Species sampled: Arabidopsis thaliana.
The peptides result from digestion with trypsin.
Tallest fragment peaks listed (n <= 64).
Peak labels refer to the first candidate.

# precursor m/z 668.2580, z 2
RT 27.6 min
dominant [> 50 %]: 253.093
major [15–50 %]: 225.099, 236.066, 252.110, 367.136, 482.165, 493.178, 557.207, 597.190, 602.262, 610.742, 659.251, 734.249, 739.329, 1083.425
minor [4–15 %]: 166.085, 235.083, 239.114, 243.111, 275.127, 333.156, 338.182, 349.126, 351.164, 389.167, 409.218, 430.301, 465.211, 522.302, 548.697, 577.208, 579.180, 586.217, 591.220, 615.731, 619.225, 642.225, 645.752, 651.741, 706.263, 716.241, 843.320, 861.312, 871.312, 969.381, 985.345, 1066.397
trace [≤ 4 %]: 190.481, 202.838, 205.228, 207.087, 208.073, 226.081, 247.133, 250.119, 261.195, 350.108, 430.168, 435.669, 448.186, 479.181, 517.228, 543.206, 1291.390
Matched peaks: y1+ +F (166.085), y3+ +QG (351.164), y4+ +N (465.211), y5+ +H (602.262), y6+ +H (739.329), y8+ +DD (969.381), y9+ +N (1083.425), y10++ +H (610.742), b2+ +DH (253.093), b3+ +N (367.136), b4+ +D (482.165), b5+ +D (597.190), b6+ +H (734.249), b7+ +H (871.312), b8+ +N (985.345), b8++ (493.178), b9++ +Q (557.207), y3-H2O+ (333.156), y4-NH3+ (448.186), y9-NH3+ (1066.397), b2-H2O+ (235.083), b3-H2O+ (349.126), b3-NH3+ (350.108), b5-H2O+ (579.180), b6-H2O+ (716.241), b9-NH3++ (548.697), b10-NH3++ (577.208), a2+ (225.099), parent-H2O++ (659.251), int(NQ) (243.111), int(HN) (252.110), int(HH) (275.127), int(HHN) (389.167), int(HHNQ) (517.228)
Top candidate: DHNDDHHNQGF
Confidence in the match: very high
Other candidates: -
Molecular formula: C54H70N20O21; Calculated monoisotopic mass: 1334.5024 Da; Precursor error: -0.7 ppm; Matched intensity: 76%; Backbone bonds with an ion: 10 of 10